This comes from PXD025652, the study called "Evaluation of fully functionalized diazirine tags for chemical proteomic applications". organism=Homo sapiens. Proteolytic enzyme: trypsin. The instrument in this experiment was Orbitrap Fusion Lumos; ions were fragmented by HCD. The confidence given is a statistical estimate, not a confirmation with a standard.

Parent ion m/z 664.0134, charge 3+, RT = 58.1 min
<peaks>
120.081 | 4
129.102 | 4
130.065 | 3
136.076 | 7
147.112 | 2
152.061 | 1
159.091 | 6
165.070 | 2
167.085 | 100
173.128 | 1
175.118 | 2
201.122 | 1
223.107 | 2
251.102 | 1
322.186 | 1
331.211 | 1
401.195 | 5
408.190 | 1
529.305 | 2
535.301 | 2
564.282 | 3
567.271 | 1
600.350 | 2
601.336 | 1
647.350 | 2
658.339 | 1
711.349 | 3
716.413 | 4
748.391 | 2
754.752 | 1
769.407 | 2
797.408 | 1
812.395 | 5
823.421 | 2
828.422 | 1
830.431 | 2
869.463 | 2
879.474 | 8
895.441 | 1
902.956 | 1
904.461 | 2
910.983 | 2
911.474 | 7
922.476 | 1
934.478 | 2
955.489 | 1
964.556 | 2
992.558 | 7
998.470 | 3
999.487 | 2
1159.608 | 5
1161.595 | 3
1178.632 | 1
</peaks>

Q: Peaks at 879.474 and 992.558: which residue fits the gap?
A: That is a gap of 113.084, so it matches leucine or isoleucine (L/I) (residue mass 113.084).

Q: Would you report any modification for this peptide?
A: Yes (oxidation on M15).

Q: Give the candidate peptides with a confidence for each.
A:
1) RPVYSLYIWTFGVNM(+15.99)K, probability 0.99

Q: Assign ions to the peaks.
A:
120.08	immonium F
129.10	y1-H2O
136.08	immonium Y
147.11	y1
159.09	immonium W
408.19	y3
564.28	y5
647.35	y6-CH4SO
658.34	precursor-NH3³⁺
711.35	y6
716.41	b6
812.40	y7
879.47	b7
922.48	b15²⁺
934.48	y8-CH4SO
964.56	a8
992.56	b8
998.47	y8
1161.60	b9-NH3
1178.63	b9